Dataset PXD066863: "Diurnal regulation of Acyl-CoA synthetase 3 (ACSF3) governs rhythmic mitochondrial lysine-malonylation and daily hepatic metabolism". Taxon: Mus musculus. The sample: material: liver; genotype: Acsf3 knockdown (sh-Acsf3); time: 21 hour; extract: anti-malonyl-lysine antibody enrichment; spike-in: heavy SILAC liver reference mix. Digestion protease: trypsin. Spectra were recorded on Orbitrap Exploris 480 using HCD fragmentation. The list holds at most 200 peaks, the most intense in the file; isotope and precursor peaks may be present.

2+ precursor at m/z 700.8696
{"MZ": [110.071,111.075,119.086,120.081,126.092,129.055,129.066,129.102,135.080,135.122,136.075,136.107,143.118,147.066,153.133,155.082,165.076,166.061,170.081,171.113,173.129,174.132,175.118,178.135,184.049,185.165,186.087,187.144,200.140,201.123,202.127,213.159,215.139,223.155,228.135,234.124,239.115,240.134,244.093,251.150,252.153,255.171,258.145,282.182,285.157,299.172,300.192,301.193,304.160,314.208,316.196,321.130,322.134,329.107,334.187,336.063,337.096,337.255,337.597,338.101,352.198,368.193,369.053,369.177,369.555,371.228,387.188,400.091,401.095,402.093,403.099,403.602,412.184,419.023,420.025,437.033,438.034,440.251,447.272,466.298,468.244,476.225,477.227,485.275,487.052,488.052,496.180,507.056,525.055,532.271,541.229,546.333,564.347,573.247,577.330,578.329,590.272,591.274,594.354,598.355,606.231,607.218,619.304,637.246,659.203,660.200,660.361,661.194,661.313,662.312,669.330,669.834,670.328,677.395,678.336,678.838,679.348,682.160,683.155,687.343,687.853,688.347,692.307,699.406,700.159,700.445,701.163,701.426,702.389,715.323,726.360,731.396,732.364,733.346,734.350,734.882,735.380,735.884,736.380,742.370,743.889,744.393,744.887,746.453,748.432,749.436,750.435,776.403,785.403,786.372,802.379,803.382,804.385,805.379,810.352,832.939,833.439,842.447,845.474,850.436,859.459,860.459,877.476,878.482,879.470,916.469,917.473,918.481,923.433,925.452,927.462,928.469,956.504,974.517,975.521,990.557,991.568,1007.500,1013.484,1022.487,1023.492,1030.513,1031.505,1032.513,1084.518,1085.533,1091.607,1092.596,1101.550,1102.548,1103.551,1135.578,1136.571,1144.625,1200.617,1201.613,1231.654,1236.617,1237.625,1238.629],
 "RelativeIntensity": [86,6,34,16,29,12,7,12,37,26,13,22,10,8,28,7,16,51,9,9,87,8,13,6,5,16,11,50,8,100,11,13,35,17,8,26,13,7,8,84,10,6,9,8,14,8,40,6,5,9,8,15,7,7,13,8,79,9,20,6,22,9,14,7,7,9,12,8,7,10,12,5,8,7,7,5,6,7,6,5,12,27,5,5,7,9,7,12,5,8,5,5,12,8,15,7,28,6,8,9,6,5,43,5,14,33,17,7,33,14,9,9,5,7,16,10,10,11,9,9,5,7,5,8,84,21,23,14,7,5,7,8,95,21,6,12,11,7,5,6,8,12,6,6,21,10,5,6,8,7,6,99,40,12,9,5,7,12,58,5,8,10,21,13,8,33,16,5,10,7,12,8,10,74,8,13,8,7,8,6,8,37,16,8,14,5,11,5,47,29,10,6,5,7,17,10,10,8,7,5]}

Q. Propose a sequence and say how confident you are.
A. SLVANLAAANC(cam)YK(+6)
Reliability: high

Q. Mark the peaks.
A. b2 = 201.123, y7 = 803.382, a2 = 173.129, y10 = 1101.550, y7 13C = 804.385, b3 = 300.192, y9 = 1030.513, y5 = 661.313, y8 = 916.469, y10 13C = 1102.548, y4 = 590.272, y1 = 153.133, y3 = 476.225, y1-H2O = 135.122, y1-NH3 = 136.107, y11 = 1200.617, y8 13C = 917.473, y10-NH3 = 1084.518, internal VAN = 285.157, y5 13C = 662.312, imm Y = 136.075, b5-NH3 = 468.244, b2 13C = 202.127, y10 13C2 = 1103.551, y11 13C = 1201.613, b4 = 371.228, b6 = 598.355, y2-NH3 = 299.172, y4-NH3 = 573.247, y9-NH3 = 1013.484, b3-H2O = 282.182, a2 13C = 174.132, y2 = 316.196, y4 13C = 591.274, b3 13C = 301.193, b5 = 485.275, y3 13C = 477.227, y6-NH3 = 715.323, y8 13C2 = 918.481

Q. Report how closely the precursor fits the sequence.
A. The calculated m/z comes out at 700.8685, for an error of +1.5 ppm.